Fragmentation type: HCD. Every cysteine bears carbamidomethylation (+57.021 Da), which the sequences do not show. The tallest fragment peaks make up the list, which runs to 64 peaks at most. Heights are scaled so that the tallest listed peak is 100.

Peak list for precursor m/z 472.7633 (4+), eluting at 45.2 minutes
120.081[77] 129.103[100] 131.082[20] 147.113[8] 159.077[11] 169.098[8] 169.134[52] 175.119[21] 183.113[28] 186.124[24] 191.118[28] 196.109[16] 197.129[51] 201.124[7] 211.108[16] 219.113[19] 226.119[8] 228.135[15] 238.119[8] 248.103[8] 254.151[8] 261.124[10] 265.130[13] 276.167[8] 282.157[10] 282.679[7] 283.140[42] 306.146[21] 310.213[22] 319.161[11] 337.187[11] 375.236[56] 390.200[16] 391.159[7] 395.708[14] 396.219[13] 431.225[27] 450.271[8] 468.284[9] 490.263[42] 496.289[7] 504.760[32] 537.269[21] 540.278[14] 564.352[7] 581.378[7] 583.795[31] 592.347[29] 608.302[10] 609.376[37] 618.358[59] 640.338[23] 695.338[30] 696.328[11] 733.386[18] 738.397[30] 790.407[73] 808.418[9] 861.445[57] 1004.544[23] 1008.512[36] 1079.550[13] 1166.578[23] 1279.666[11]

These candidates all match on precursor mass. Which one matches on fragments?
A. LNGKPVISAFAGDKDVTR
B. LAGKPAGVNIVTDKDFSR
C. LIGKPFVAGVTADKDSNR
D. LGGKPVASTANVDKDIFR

A fits best.

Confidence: 0.99
Assignments: 175.119 = y1, 276.167 = y2, 375.236 = y3, 490.263 = y4, 618.358 = y5, 733.386 = y6, 790.407 = y7, 395.708 = y7^2+, 861.445 = y8, 431.225 = y8^2+, 1008.512 = y9, 504.760 = y9^2+, 1079.550 = y10, 540.278 = y10^2+, 1166.578 = y11, 583.795 = y11^2+, 1279.666 = y12, 640.338 = y12^2+, 738.397 = y14^2+, 228.135 = b2, 609.376 = b6, 211.108 = b2-17, 592.347 = b6-17, 581.378 = a6, 131.082 = int SA-28, 159.077 = int SA, 169.134 = int PV-28, 183.113 = int IS-18, 186.124 = int GK, 191.118 = int AF-28, 197.129 = int PV, 201.124 = int IS, 219.113 = int AF, 306.146 = int SAF, 310.213 = int PVI, 391.159 = int FAGD, 468.284 = int PVISA, 120.081 = F immonium